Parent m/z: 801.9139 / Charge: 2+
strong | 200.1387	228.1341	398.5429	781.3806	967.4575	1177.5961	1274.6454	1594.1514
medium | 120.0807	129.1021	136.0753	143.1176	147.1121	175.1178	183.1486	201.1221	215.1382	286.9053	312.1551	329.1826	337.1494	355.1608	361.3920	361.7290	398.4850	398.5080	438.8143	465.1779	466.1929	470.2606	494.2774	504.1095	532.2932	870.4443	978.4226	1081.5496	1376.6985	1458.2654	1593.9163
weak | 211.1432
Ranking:
* NITPPIWYETNVR | almost certain, 99%
PTMs: none; Molecular formula: C74H111N19O21; Bonds covered: 6 of 12; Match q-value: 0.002; Precursor neutral mass: 1601.813 Da; Stretches of unproven order: N1-I2, P5-I6, Y8-V12
Annotated peaks: {"Y immonium": 136.0753, "y1": 175.1178, "PI-CO internal": 183.1486, "a2": 200.1387, "PI internal": 211.1432, "IT internal": 215.1382, "b2": 228.1341, "b3-NH3": 312.1551, "b3": 329.1826, "PPIW internal": 494.2774, "y6": 781.3806, "y7": 967.4575, "y9": 1177.5961, "y10": 1274.6454}

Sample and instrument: Sample from Schistosoma mansoni. Digestion was done with trypsin. Source instrument: Q Exactive HF.